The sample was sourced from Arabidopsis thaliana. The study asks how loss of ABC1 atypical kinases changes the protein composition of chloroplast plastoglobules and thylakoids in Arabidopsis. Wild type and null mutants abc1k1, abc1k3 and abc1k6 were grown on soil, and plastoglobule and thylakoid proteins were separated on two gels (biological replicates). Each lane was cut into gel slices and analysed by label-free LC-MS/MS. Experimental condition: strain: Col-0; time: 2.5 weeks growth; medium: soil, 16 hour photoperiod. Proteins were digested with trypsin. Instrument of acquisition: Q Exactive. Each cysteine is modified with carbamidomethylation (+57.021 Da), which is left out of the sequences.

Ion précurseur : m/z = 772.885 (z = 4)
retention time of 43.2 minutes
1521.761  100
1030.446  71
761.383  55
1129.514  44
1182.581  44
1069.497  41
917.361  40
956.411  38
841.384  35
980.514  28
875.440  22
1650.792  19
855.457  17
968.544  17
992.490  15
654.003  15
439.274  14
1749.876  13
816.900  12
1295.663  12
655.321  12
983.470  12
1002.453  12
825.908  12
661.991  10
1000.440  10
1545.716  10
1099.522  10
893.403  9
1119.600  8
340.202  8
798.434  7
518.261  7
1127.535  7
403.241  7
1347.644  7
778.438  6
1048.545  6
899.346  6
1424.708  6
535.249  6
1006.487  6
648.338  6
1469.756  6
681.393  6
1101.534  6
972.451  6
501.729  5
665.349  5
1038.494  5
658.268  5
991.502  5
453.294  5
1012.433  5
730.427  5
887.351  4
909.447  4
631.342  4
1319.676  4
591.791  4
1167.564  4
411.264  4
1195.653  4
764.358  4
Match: YAAISQDSGLVPIVEPEILLDGEHDIDR plus an aluminium ion in place of three protons (+23.958 Da), site not determined
Match confidence: 0.90
Neutral mass: 3087.511 Da
Assigned peaks:
1521.761 → y13+
1030.446 → b10+
761.383 → y13++
1129.514 → b11+
1182.581 → y10+
1069.497 → y9+
917.361 → b9+
956.411 → y8+
841.384 → y7+
980.514 → y17++
875.440 → y15++
1650.792 → y14+
654.003 → y17+++
1749.876 → y15+
816.900 → y14-H2O++
1295.663 → y11+
655.321 → y5+
1002.453 → a10+
825.908 → y14++
518.261 → y4+
899.346 → b9-H2O+
1424.708 → y12+
535.249 → y9++
648.338 → y11++
665.349 → internal PIVEPE
1012.433 → b10-H2O+
591.791 → y10++